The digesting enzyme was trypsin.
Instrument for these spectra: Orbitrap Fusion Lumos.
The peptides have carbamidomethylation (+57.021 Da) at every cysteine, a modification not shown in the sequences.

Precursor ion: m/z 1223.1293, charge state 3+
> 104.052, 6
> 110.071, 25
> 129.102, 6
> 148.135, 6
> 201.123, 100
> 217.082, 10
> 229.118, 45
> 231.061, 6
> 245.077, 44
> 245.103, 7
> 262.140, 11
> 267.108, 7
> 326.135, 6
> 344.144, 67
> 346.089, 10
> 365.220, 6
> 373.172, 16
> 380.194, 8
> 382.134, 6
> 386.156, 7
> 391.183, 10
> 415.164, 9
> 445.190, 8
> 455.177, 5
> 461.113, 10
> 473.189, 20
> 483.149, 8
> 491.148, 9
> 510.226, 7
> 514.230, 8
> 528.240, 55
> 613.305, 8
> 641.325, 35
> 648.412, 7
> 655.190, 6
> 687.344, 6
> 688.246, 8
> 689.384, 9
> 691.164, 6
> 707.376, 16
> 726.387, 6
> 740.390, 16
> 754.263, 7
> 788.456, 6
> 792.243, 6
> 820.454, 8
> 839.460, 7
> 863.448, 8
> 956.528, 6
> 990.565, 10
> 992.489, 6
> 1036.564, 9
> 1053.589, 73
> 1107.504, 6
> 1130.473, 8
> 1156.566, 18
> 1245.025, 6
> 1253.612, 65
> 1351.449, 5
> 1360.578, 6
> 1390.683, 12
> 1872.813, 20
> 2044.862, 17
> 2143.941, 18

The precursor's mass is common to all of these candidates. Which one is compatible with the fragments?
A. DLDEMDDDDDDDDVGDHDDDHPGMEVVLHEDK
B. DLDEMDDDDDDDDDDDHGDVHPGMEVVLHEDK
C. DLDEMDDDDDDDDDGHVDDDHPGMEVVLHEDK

Answer: A
Totals of matched b and y ions: 16 for A, 14 for B and 14 for C.

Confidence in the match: 0.99
Explained peaks: 201.12 (a2), 344.14 (b3), 1253.61 (y11), 528.24 (y4), 229.12 (b2), 245.08 (DE internal), 641.33 (y5), 110.07 (Imm-H), 1872.81 (y16), 473.19 (b4), 2143.94 (y19), 1156.57 (y10), 2044.86 (y18), 740.39 (y6), 373.17 (y3-H2O), 1390.68 (y12), 262.14 (y2), 461.11 (DDDD internal), 391.18 (y3), 217.08 (DE-CO internal), 346.09 (DDD internal), 415.16 (PGME internal), 380.19 (LHE internal), 514.23 (PGMEV internal), 613.31 (PGMEVV internal), 483.15 (DHDD internal), 445.19 (a4), 510.23 (y4-H2O), 267.11 (HE internal), 839.46 (y7), 231.06 (DD internal), 326.14 (b3-H2O), 104.05 (Imm-M), 382.13 (HED internal), 1245.03 (y22²⁺), 129.10 (y1-H2O), 455.18 (b4-H2O)